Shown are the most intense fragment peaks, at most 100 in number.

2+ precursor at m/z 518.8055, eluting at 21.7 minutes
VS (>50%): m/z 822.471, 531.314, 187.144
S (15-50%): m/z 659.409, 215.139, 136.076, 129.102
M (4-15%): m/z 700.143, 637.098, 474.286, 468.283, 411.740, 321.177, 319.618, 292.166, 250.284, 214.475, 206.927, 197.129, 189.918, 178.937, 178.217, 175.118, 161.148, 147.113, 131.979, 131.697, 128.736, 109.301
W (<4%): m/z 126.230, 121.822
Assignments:
m/z 147.113: y1 +K
m/z 321.177: y3 +SS
m/z 531.314: y5 +PL
m/z 659.409: y6 +K
m/z 822.471: y7 +Y
m/z 411.740: y7^2+
m/z 468.283: y8^2+ +L
m/z 215.139: b2 +TL
m/z 129.102: y1-H2O
m/z 197.129: b2-H2O
m/z 187.144: a2
m/z 292.166: int YK
m/z 136.076: Imm-Y
Best match: TLYKPLSSK (confident, 99%)
Mods: none
Molecular formula: C48H81N11O14
Explained intensity: 80%
Backbone bonds with an ion: 6 of 8
Organism: Flavobacterium johnsoniae
Neutral mass: 1035.596 Da
Residues whose order the peaks leave open: P5-L6

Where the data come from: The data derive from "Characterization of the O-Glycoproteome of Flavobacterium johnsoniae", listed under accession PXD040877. Organism(s): Flavobacterium johnsoniae UW101. Sample details: strain: UW101; extract: SDS-PAGE gel bands, trypsin digest. Cleaved with trypsin. Run on Orbitrap Fusion Lumos.